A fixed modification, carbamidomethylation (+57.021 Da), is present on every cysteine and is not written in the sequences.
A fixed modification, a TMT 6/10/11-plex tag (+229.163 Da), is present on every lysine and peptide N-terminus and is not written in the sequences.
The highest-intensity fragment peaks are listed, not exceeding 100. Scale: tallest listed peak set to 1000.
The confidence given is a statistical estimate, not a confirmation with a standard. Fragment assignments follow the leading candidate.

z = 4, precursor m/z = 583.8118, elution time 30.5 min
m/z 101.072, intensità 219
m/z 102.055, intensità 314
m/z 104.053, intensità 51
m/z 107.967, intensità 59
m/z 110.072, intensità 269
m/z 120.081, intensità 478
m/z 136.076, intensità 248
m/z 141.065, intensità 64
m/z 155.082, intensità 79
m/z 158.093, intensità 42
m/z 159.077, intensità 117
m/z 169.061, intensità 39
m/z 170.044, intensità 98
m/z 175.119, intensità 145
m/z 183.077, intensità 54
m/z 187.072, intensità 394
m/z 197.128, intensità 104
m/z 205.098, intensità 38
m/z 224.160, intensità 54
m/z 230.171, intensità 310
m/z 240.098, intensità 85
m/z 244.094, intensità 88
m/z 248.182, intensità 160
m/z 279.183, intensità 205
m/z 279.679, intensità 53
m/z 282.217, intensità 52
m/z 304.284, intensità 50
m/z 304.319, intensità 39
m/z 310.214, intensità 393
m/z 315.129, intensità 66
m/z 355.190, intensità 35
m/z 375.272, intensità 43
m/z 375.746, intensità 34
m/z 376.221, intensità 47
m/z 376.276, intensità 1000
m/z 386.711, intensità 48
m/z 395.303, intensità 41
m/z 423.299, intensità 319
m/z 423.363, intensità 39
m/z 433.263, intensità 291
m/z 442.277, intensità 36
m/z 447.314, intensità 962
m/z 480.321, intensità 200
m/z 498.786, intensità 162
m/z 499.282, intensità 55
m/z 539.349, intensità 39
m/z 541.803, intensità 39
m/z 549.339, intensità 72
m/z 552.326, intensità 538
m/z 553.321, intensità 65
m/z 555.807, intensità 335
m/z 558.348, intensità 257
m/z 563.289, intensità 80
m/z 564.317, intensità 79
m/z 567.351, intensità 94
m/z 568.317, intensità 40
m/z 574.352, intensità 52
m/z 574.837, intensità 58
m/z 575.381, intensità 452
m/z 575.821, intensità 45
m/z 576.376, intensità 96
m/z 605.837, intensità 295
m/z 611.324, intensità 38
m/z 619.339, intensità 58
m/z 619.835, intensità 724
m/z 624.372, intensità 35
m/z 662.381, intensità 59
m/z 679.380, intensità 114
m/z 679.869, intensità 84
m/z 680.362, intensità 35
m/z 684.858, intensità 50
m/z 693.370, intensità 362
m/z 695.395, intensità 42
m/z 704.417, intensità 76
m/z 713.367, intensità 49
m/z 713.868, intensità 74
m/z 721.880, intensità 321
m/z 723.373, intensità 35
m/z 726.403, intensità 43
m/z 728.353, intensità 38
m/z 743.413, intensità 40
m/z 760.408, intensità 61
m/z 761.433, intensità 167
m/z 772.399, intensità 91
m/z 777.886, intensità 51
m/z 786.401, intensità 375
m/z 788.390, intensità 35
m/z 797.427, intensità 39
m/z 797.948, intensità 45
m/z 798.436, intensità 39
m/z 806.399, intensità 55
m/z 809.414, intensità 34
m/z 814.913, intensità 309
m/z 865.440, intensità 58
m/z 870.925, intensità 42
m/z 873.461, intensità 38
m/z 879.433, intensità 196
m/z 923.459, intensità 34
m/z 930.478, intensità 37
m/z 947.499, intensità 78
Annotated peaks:
- y1 +K, 376.276
- y2 +A, 447.314
- y2^2+, 224.160
- y4 +EQ, 704.417
- y5 +G, 761.433
- y7 +GE, 947.499
- b2^2+ +YK, 375.746
- b3^2+ +D, 433.263
- b4^2+ +M, 498.786
- b5^2+ +N, 555.807
- b6^2+ +Q, 619.835
- b7^2+ +F, 693.370
- b8^2+ +G, 721.880
- b9^2+ +E, 786.401
- b10^2+ +G, 814.913
- b11^2+ +E, 879.433
- y3-NH3, 558.348
- y3-NH3^2+, 279.679
- y6-NH3, 873.461
- y7-NH3, 930.478
- b6-NH3^2+, 611.324
- b7-NH3^2+, 684.858
- b8-NH3^2+, 713.367
- b9-NH3^2+, 777.886
- b10-NH3^2+, 806.399
- b11-NH3^2+, 870.925
- internal-GE-CO, 159.077
- internal-GE-H2O, 169.061
- internal-GE, 187.072
- internal-FG, 205.098
- internal-GEG, 244.094
- internal-GEQ, 315.129
- imm. Q, 101.072
- imm. E, 102.055
- imm. M, 104.053
- imm. F, 120.081
- imm. Y, 136.076
- whole tag, 230.171
- b8-NH3^2+ 13C, 713.868
Leading candidate: YKDMNQFGEGEQAK
Match confidence: 0.99
Modified residues: only the fixed ones | Chemical formula: C94[13C]12H165N22[15N]3O31S | Calculated monoisotopic mass: 2331.2138 Da | Precursor mass error: +1.9 ppm | Explained intensity: 59% | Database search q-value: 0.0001 | Protein's organism: Rattus norvegicus | Order taken from the database: Y1-K2

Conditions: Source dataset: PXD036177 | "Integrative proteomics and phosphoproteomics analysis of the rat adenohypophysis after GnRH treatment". This sample is of Rattus norvegicus origin. Recorded for this sample: material: adenohypophysis; multiplexed conditions: negative control and GnRH (gonadorelin) treated. The enzyme used for digestion was trypsin. Spectra were acquired by HCD fragmentation; the instrument was Q Exactive HF.